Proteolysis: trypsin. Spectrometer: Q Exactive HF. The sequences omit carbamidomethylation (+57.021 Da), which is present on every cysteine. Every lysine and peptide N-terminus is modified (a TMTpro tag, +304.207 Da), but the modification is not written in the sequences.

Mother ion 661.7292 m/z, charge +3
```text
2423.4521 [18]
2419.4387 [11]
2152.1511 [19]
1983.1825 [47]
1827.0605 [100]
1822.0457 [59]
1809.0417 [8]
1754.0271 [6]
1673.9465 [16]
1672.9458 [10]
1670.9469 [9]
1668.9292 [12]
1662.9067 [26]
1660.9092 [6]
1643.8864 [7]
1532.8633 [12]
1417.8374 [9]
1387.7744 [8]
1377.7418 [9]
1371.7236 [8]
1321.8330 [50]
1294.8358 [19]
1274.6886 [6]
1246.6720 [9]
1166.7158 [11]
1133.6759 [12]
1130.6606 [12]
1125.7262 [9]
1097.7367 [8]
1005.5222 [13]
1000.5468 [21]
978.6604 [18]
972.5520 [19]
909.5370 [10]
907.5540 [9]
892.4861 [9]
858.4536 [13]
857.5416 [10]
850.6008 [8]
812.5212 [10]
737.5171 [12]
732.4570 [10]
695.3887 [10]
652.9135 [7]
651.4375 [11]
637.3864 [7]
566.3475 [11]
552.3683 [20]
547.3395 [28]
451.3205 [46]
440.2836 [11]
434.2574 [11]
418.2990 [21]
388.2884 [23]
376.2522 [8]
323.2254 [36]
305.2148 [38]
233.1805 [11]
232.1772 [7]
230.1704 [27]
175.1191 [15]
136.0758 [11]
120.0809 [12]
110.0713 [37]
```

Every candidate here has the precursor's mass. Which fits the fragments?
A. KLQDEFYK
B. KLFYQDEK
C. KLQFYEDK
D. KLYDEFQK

C, sequence KLQFYEDK.

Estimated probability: 99%
Labelled peaks: immonium F (120.0809); immonium Y (136.0758); intact tag (305.2148); y1 (451.3205); y2 (566.3475); y3 (695.3887); b1 (737.5171); b2 (850.6008); y4 (858.4536); b3 (978.6604); y5 (1005.5222); a4 (1097.7367); b4 (1125.7262); y7 (1246.6720); b6 (1417.8374); b7 (1532.8633); parent (1983.1825)